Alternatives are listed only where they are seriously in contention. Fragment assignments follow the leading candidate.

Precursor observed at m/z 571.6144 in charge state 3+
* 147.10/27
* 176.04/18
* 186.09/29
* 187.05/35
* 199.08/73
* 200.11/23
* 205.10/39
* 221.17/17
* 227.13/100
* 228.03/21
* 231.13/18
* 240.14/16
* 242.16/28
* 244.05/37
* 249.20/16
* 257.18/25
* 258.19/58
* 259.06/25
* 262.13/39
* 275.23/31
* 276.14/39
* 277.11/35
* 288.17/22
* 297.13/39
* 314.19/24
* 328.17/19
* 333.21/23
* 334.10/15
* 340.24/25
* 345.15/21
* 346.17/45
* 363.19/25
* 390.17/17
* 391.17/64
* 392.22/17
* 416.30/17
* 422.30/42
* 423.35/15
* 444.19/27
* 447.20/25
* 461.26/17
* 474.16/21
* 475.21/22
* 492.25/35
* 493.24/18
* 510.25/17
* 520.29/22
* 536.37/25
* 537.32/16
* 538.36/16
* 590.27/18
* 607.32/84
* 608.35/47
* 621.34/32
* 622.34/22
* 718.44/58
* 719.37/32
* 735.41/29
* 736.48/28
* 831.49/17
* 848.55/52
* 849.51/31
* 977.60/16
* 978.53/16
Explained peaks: 607.32 -> y5, 391.17 -> b4, 848.55 -> y7, 422.30 -> y3, 205.10 -> b2, 262.13 -> b3, 621.34 -> b6-H2O, 849.51 -> y7 isotope, 275.23 -> y2, 735.41 -> y6, 147.10 -> y1, 257.18 -> y2-H2O, 363.19 -> a4, 536.37 -> y4, 520.29 -> b5-H2O, 392.22 -> b4 isotope, 831.49 -> y7-NH3, 510.25 -> a5, 978.53 -> b9, 977.60 -> y8, 423.35 -> y3 isotope
Hits:
1. FGGEFTPELQANFQK | near certain
Modified residues: none; Elemental formula: C79H113N19O24; Monoisotopic mass: 1711.8206 Da; Mass error: +0.5 ppm; Share of listed intensity explained: 35%; Cleavages seen: 11 of 14; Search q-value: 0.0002; Observed mass: 1711.821 Da; Order not fixed by the main ion series: F1-G2, F5-P7

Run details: The proteins had been digested by trypsin. The peptide ions were fragmented by HCD. Fragment m/z values are accurate only to about 0.5.